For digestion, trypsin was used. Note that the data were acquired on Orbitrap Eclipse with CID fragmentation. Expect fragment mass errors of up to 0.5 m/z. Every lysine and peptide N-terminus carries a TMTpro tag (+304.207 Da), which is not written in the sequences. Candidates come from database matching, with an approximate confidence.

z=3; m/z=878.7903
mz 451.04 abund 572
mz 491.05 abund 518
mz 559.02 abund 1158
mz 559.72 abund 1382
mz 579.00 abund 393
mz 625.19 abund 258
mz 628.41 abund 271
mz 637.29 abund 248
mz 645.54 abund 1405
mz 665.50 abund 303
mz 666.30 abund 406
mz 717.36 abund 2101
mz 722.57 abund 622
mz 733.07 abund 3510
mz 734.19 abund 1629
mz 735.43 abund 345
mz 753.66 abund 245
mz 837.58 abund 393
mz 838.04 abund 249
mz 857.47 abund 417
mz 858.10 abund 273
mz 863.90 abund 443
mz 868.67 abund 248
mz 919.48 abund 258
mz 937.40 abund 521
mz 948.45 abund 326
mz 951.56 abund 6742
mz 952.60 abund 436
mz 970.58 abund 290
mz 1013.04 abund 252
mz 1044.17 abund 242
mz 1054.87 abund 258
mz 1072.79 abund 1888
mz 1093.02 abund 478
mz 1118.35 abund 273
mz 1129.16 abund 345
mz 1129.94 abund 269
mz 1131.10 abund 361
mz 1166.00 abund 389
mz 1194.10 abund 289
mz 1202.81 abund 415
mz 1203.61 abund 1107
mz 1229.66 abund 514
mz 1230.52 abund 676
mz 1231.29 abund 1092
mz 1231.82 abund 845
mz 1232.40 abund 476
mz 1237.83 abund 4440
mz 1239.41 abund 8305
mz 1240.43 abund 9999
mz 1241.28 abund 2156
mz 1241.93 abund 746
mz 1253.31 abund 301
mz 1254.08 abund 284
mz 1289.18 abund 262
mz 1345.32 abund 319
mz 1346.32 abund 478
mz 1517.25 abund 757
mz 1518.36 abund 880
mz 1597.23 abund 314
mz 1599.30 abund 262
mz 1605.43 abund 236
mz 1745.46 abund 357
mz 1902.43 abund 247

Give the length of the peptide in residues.
19 amino acid residues.

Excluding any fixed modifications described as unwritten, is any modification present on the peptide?
Nope.

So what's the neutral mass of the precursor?
The m/z less the proton mass (1.00728), all multiplied by 3, is 2633.349 Da.

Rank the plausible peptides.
{"GEGFTSFVSEGDRVEPGQK": 0.99}

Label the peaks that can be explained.
951.56 = b_15^2 | 733.07 = y_4 | 1072.79 = y_17^2 | 734.19 = y_4 M+1 | 645.54 = y_9^2 | 559.72 = y_7^2 | 1518.36 = b_12 M+1 | 1517.25 = b_12 | 451.04 = y_1 | 491.05 = b_2 | 579.00 = y_2 | 1129.16 = b_8 | 1345.32 = b_10 | 970.58 = y_15^2

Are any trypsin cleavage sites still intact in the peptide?
1, namely after R13.

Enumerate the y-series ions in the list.
y1, y2, y4, y7, y9, y15 and y17.

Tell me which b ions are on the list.
b2, b8, b10, b12 and b15.

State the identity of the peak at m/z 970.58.
m/z 970.58 = y_15^2; the last 15 residues (TSFVSEGDRVEPGQK), charge 2+.